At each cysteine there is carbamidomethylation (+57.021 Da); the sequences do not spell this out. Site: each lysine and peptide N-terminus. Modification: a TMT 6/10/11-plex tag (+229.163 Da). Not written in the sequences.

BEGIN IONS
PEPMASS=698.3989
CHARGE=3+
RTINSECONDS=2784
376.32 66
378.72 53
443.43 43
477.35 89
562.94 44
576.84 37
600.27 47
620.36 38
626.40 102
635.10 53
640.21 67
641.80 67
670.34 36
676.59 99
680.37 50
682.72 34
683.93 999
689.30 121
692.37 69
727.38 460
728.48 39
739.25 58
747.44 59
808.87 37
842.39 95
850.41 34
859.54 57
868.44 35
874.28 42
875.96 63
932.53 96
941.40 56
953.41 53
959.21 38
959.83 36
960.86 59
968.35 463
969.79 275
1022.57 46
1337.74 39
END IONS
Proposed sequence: LQERPWLVDSYTK
Est. probability: 99%
PTMs: only the fixed ones
Precursor error: +1.2 ppm
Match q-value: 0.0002
Organism: Mus musculus
Order not fixed by the main ion series: Q2-E3, P5-L7
Ions assigned: 376.32 y1 | 378.72 b4 2+ | 477.35 y2 | 576.84 b7 2+ | 600.27 b3 | 626.40 b8 2+ | 640.21 y3 | 683.93 b9 2+ | 727.38 y4 | 728.48 y4 isotope | 747.44 y10 2+ | 808.87 b11 2+ | 842.39 y5 | 850.41 b12-H2O 2+ | 859.54 b12 2+ | 875.96 y12 2+ | 941.40 y6 | 1337.74 y9

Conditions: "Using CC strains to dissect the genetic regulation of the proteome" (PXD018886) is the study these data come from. Taxonomy: Mus musculus. Sample conditions: material: liver; strain: Collaborative Cross inbred strains (mixed); mixed: 10 Collaborative Cross mice of both sexes plus pooled reference channel. Proteolysis was carried out with trypsin. Instrument and fragmentation method: Orbitrap Fusion Lumos, CID. Fragment masses are of low resolution, good to about 0.5 m/z.